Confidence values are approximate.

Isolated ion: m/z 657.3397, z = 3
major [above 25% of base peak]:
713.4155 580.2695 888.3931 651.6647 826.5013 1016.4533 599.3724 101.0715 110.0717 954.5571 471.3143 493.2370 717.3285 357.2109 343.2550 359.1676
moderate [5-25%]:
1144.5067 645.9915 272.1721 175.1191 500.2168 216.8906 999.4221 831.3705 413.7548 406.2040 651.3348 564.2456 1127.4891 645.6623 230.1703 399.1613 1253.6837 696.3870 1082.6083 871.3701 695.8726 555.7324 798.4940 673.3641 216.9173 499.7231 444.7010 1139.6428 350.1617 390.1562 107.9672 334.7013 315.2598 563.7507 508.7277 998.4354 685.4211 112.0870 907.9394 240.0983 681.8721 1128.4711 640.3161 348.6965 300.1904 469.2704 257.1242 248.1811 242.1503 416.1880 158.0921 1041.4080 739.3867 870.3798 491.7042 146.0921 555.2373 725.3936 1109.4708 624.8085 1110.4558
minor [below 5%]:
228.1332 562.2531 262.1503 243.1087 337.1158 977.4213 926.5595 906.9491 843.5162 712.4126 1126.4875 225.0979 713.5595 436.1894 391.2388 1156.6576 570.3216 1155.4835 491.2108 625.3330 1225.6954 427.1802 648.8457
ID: [TMT6plex]-LQQNLQQGNHSSGSSR, confident, 99%
Mods: a TMT 6/10/11-plex tag on the N-terminus
Molecular formula: C76[13C]4H133N28[15N]O29
Calculated monoisotopic mass: 1968.9929 Da
Precursor error: +2.2 ppm
Matched intensity: 76%
Backbone bonds with an ion: 14 of 15
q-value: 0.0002
Taxon: Rattus norvegicus
Identified fragments: b4 (713.4155) | y6 (580.2695) | y9 (888.3931) | precursor-NH3³⁺ (651.6647) | b5 (826.5013) | y10 (1016.4533) | b3 (599.3724) | Imm-Q (101.0715) | Imm-H (110.0717) | b6 (954.5571) | b2 (471.3143) | y5 (493.2370) | y7 (717.3285) | b1 (343.2550) | y7²⁺ (359.1676) | y11 (1144.5067) | y1 (175.1191) | y10-NH3²⁺ (500.2168) | y10-NH3 (999.4221) | y8 (831.3705) | y4 (406.2040) | precursor-H2O³⁺ (651.3348) | y11-NH3²⁺ (564.2456) | y11-NH3 (1127.4891) | cleaved tag (230.1703) | b9 (1253.6837) | b4-NH3 (696.3870) | b7 (1082.6083) | y9-NH3 (871.3701) | b10²⁺ (695.8726) | y10-H2O²⁺ (499.7231) | y9²⁺ (444.7010) | b8 (1139.6428) | y7-H2O²⁺ (350.1617) | a1 (315.2598) | y11-H2O²⁺ (563.7507) | y10²⁺ (508.7277) | y10-H2O (998.4354) | a4 (685.4211) | Imm-R-NH3 (112.0870) | int(QQ) (257.1242) | int(LQ) (242.1503) | y8²⁺ (416.1880) | y1-NH3 (158.0921) | b11²⁺ (739.3867) | y9-H2O (870.3798) | int(NL) (228.1332) | y6-H2O (562.2531) | y2 (262.1503) | int(QN) (243.1087) | a6 (926.5595) | y11-H2O (1126.4875) | int(HS) (225.0979) | y9-NH3²⁺ (436.1894)

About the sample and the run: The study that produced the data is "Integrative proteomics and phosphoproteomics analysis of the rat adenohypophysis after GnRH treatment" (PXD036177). The origin of the sample is Rattus norvegicus. The peptides result from digestion with trypsin. For these measurements the instrument was Q Exactive HF and fragmentation was done by HCD.